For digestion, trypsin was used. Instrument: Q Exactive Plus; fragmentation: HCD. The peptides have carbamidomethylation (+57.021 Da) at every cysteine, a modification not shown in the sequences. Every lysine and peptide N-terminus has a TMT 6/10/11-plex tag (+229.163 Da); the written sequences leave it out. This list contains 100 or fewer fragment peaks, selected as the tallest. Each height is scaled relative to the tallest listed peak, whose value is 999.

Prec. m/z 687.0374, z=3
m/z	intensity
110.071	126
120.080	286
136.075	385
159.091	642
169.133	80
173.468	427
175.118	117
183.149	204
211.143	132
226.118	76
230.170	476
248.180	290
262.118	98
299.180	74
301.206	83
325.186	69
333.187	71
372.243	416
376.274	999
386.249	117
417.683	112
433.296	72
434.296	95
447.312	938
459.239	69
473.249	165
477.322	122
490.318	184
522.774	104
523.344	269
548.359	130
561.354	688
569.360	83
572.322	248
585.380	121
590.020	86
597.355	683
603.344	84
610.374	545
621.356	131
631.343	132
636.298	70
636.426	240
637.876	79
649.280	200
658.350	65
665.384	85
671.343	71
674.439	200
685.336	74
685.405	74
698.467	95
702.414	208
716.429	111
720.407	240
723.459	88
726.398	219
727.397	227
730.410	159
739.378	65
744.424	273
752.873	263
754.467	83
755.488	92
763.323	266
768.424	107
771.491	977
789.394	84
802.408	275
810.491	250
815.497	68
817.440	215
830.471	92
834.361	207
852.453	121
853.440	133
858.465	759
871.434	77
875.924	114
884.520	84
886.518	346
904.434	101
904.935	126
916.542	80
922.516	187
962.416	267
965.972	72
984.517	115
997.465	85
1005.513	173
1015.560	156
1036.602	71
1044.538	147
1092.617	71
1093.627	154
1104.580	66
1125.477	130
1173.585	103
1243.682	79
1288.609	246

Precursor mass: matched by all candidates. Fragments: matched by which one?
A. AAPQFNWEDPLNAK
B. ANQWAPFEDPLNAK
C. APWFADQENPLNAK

A, AAPQFNWEDPLNAK.

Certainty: near certain
Fragment ions: 120.080 [imm(F)], 159.091 [imm(W)], 183.149 [internal PL-CO], 211.143 [internal PL], 226.118 [internal PQ], 230.170 [whole tag], 262.118 [internal FN], 301.206 [b1], 325.186 [internal PLN], 372.243 [b2], 376.274 [y1], 386.249 [y5(2+)], 447.312 [y2], 561.354 [y3], 569.360 [a4], 597.355 [b4], 658.350 [y9(2+)], 674.439 [y4], 716.429 [a5], 727.397 [b5-NH3], 744.424 [b5], 754.467 [y5-NH3], 771.491 [y5], 830.471 [a6], 858.465 [b6], 871.434 [y13-NH3(2+)], 886.518 [y6], 1015.560 [y7], 1044.538 [b7], 1173.585 [b8], 1288.609 [b9]